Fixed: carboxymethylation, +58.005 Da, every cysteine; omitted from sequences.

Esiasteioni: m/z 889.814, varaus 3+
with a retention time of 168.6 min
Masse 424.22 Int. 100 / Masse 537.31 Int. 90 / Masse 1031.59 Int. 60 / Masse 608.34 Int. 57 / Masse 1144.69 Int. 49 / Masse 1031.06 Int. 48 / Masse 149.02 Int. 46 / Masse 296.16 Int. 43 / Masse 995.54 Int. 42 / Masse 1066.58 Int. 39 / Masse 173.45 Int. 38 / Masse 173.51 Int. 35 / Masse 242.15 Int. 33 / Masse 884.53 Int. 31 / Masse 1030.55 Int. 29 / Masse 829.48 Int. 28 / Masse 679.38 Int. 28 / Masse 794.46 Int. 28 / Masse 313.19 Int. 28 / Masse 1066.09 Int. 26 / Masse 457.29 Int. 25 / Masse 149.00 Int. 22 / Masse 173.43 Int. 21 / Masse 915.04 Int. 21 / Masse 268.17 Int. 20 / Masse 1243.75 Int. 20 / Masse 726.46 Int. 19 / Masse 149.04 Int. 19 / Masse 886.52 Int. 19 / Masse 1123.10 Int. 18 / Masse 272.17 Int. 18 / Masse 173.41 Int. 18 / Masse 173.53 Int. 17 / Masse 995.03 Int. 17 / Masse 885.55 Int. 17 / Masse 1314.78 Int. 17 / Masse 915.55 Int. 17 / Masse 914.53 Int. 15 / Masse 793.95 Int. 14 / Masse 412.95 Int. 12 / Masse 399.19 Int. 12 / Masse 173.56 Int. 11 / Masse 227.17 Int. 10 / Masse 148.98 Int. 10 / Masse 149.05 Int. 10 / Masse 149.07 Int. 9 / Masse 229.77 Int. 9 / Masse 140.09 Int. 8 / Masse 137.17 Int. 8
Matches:
- (-17.03)-QALQLAACGLAGGSAAVLFSAVAVGKPR: confident
PTMs: cyclisation to pyroglutamate on the N-terminus
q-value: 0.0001
Source protein: Serine/threonine-protein phosphatase PGAM5, mitochondrial (PGAM5, Q96HS1)
Organism: Homo sapiens
Neutral mass: 2666.420 Da
Order not shown by the fragments: Q1-L3, G9-L10, G12-A15, S20-A21, V22-V24, G25-K26, P27-R28
Assignments: y2+ 272.17, y4+ 457.29, y7+ 726.46, y9+ 884.53, y10+ 1031.59, y11+ 1144.69, y12+ 1243.75, y13+ 1314.78, y17++ 793.95, y18++ 829.48, y20++ 914.53, y21++ 995.03, y22++ 1030.55, y23++ 1066.09, b3+ 296.16, b4+ 424.22, b5+ 537.31, b6+ 608.34, b7+ 679.38, a3+ 268.17, int. LQ 242.15, int. ALQ 313.19, y20++ isotope 915.04, y22++ isotope 1031.06

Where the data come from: Material from Homo sapiens was analysed. Experimental condition: material: immortalized podocytes, streptavidin pulldown. Proteolysis was carried out with trypsin. Instrument | Orbitrap Fusion.